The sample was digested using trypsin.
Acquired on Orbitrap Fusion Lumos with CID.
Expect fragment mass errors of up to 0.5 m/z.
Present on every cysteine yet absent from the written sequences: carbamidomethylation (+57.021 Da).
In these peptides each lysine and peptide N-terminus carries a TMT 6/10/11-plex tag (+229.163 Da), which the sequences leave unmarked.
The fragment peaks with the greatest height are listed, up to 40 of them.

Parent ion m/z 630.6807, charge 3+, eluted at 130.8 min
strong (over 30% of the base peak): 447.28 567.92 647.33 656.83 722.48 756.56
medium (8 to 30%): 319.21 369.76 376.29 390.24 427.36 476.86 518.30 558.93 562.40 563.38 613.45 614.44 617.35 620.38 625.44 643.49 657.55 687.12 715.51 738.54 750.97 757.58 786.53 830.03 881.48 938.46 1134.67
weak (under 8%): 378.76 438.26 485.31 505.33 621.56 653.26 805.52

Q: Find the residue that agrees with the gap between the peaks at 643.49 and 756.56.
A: Gap: 113.07 | Match: leucine or isoleucine (L/I) | Residue mass: 113.08

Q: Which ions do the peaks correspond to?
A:
mz,ion
319.21,y3 +SGR
390.24,y4 +A
447.28,y5 +G
518.30,y6 +A
647.33,y7 +E
881.48,y9 +SF
938.46,y10 +G
1134.67,y12 +PV
567.92,y12++
485.31,b3 +AAI
643.49,b5 +AS
756.56,b6 +I
378.76,b6++
427.36,b7++ +P
476.86,b8++ +V
505.33,b9++ +G
687.12,b12++ +SFE
722.48,b13++ +A
830.03,b16++ +GAS
558.93,y12-H2O++
625.44,b5-H2O
738.54,b6-H2O
613.45,b11-H2O++
750.97,b14++ or y16-H2O++
786.53,b15++ or y17-H2O++
757.58,b6 isotope

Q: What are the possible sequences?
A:
1. AAIASIPVGSFEAGASGR	almost certain

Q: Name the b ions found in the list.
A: b3, b5, b6, b7, b8, b9, b12, b13 and b16.

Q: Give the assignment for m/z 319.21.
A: Peak m/z 319.21 -> y3: the last 3 residues (SGR), charge 1+.

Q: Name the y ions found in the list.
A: y3, y4, y5, y6, y7, y9, y10 and y12.

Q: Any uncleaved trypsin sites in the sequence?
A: It has none.